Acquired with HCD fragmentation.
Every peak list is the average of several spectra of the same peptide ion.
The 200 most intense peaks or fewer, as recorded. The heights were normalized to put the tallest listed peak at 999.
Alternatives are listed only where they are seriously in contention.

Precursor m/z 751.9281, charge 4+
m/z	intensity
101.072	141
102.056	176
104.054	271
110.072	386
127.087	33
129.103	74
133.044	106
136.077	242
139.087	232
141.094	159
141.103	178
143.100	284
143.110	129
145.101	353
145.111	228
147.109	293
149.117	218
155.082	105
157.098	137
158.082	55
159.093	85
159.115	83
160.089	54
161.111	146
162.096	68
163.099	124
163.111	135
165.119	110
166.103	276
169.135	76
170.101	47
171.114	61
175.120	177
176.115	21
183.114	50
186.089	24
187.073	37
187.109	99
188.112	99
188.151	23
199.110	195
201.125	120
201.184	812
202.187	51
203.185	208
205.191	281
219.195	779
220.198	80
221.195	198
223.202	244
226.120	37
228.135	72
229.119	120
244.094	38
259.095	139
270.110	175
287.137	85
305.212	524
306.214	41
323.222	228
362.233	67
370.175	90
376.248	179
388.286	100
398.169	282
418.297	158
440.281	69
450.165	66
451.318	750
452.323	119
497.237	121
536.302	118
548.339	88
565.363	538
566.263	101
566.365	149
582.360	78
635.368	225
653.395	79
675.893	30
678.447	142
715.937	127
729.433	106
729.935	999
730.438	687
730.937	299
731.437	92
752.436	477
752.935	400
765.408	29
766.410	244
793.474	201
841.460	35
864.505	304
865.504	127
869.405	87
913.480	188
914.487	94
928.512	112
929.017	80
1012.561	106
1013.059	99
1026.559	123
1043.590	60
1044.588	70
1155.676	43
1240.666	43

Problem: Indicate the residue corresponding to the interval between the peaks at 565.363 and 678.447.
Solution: A residue mass of 113.084, that of leucine or isoleucine (L/I), matches the observed gap of 113.084.

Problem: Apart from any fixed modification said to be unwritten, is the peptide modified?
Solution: Modified: yes (an iTRAQ 8-plex tag on the N-terminus, an iTRAQ 8-plex tag on K8 and an iTRAQ 8-plex tag on K20).

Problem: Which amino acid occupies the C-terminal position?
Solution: It is lysine (K).

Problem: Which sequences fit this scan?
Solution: (itraq8)-GSSVMFLK(itraq8)PGDQVSVADLNK(itraq8) [0.99]

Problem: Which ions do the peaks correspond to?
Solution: y1 = 451.318, y2 = 565.363, y3 = 678.447, y4 = 793.474, y5 = 864.505, b1 = 362.233, b3 = 536.302, b4 = 635.368, b5 = 766.410, b6 = 913.480, b7 = 1026.559, b8^2 = 729.935, b12^2 = 928.512, y2-NH3 = 548.339, y12-NH3^2 = 765.408, b14-H2O^2 = 1012.561, internal PGD = 270.110, internal PGDQ = 398.169, internal PGDQV = 497.237, imm. Q = 101.072, imm. M = 104.054, whole tag = 305.212, whole tag 13C = 306.214, y1 13C = 452.323, y2 13C = 566.365, b8^2 13C = 730.438, b8^2 13C2 = 730.937, b8^2 13C3 = 731.437, y5 13C = 865.504, b6 13C = 914.487, b12^2 13C = 929.017, b14-H2O^2 13C = 1013.059

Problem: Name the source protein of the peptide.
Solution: D-alanyl-D-alanine carboxypeptidase DacC (dacC, P08506), residues 107 to 126.